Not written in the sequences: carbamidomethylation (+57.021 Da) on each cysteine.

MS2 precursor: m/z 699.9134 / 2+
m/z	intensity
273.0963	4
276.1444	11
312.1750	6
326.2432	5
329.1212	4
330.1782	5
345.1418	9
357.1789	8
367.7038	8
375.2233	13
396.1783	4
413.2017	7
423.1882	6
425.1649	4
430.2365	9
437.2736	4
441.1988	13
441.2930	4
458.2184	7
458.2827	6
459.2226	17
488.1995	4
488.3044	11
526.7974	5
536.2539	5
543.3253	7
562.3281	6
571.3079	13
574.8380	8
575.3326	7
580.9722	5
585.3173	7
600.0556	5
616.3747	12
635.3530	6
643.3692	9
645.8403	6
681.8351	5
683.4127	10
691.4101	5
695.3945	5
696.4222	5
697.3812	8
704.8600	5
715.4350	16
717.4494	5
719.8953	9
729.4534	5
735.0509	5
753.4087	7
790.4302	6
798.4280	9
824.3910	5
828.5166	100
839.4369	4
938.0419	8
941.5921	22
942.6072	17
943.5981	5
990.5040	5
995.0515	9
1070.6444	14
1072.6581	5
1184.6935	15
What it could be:
1) LTNEILNLLVEK [99%]
PTMs: none
Monoisotopic mass: 1397.8130 Da
Precursor mass error: -0.5 ppm
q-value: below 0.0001
Protein match: DNA primase (BB050_03720, A0A1G5FPZ4)
Identified fragments:
  326.2432 internal-LLV
  345.1418 internal-TNE
  357.1789 internal-NEI
  375.2233 y3
  441.1988 b4-NH3
  458.2184 b4
  488.3044 y4
  571.3079 b5
  643.3692 y11(2+)
  691.4101 precursor-NH3(2+)
  715.4350 y6
  798.4280 b7
  828.5166 y7
  941.5921 y8
  1070.6444 y9
  1184.6935 y10

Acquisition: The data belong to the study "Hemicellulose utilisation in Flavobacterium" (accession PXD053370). Sample organism: Flavobacterium sp. F52. Sample conditions: strain: DSM2064 (UW101); material: whole cells; medium: minimal A medium with xyloglucan. Digest: trypsin. Measurements were performed with Orbitrap Fusion as the instrument.